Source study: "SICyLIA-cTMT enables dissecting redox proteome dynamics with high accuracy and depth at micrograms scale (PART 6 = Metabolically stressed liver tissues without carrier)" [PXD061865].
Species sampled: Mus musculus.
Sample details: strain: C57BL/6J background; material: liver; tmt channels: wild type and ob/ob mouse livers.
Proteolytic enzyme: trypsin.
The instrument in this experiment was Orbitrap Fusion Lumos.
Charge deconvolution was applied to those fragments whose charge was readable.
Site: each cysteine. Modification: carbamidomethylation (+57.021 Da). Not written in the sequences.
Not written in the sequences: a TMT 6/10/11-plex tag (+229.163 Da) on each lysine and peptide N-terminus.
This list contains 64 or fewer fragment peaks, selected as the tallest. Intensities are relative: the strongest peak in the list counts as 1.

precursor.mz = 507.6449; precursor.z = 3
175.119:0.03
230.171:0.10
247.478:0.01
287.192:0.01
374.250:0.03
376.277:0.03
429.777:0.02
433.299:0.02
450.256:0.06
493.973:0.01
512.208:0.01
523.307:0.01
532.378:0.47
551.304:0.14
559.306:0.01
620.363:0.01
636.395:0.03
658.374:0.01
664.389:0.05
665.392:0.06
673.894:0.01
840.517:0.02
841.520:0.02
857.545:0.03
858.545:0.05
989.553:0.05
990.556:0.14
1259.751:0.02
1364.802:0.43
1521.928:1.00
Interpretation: GYTIPIDKR
Confidence: weak, 50%
Alternative assignments: GYTIPLDKR, weak, 50%
Neutral mass: 1519.913 Da
Interpreted peaks for the leading candidate: 175.119 is y1, 532.378 is y2, 857.545 is y5, 287.192 is b1, 450.256 is b2, 551.304 is b3, 664.389 is b4, 989.553 is b7, 840.517 is y5-17, 665.392 is b8-17(2+), 523.307 is a3, 636.395 is a4, 230.171 is intact tag